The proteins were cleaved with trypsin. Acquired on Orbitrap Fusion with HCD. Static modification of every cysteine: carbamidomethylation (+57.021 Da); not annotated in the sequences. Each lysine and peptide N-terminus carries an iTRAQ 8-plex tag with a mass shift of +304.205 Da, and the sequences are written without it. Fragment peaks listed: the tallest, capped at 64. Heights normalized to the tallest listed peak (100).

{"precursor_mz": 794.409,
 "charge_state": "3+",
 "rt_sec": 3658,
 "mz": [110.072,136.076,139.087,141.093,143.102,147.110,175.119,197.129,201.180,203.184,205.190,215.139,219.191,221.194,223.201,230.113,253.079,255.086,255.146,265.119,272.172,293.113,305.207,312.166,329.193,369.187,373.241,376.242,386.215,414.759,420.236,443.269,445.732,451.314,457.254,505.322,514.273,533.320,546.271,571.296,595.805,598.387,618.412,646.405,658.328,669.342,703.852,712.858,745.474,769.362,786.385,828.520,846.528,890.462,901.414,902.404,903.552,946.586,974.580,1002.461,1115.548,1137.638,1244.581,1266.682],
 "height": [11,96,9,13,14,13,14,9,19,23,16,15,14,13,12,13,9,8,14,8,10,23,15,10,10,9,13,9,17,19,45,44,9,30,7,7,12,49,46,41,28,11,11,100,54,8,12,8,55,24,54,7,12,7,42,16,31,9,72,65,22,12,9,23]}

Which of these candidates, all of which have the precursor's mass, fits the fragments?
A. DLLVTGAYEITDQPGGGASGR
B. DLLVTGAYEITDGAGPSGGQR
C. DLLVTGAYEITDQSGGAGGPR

C fits best. Count of matched b and y ions: 16 for A, 16 for B and 22 for C.

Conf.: 99%
Annotated peaks:
* 175.119 = y1
* 272.172 = y2
* 329.193 = y3
* 386.215 = y4
* 457.254 = y5
* 514.273 = y6
* 571.296 = y7
* 658.328 = y8
* 786.385 = y9
* 901.414 = y10
* 1002.461 = y11
* 1115.548 = y12
* 1244.581 = y13
* 420.236 = b1
* 533.320 = b2
* 646.405 = b3
* 745.474 = b4
* 846.528 = b5
* 903.552 = b6
* 974.580 = b7
* 1137.638 = b8
* 1266.682 = b9
* 255.146 = y2-NH3
* 312.166 = y3-NH3
* 369.187 = y4-NH3
* 769.362 = y9-NH3
* 828.520 = b5-H2O
* 505.322 = a2
* 618.412 = a3
* 946.586 = a7
* 197.129 = internal IT-H2O
* 215.139 = internal IT
* 230.113 = internal TGA
* 265.119 = internal YE-CO
* 293.113 = internal YE
* 136.076 = immonium Y